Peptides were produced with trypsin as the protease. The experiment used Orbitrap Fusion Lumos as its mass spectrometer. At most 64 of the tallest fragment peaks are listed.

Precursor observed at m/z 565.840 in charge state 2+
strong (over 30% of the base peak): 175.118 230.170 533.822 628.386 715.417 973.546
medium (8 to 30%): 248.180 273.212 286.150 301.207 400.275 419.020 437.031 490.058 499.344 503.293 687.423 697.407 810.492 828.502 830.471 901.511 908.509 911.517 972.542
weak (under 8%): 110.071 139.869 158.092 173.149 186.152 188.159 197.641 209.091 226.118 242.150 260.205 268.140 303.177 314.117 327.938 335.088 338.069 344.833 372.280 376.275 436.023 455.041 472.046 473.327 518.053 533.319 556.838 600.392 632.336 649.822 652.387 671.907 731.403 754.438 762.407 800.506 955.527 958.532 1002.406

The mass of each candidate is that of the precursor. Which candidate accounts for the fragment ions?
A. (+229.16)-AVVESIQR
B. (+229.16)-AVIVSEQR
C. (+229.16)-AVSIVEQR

A; (+229.16)-AVVESIQR.

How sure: 0.99
Assignments: 158.092: y1-NH3+; 175.118: y1+; 230.170: tag ion; 242.150: internal IQ; 273.212: a1+; 286.150: y2-NH3+; 301.207: b1+; 303.177: y2+; 372.280: a2+; 400.275: b2+; 499.344: b3+; 503.293: y4+; 556.838: precursor-H2O++; 600.392: a4+; 628.386: b4+; 632.336: y5+; 687.423: a5+; 697.407: b5-H2O+; 715.417: b5+; 731.403: y6+; 800.506: a6+; 810.492: b6-H2O+; 828.502: b6+; 830.471: y7+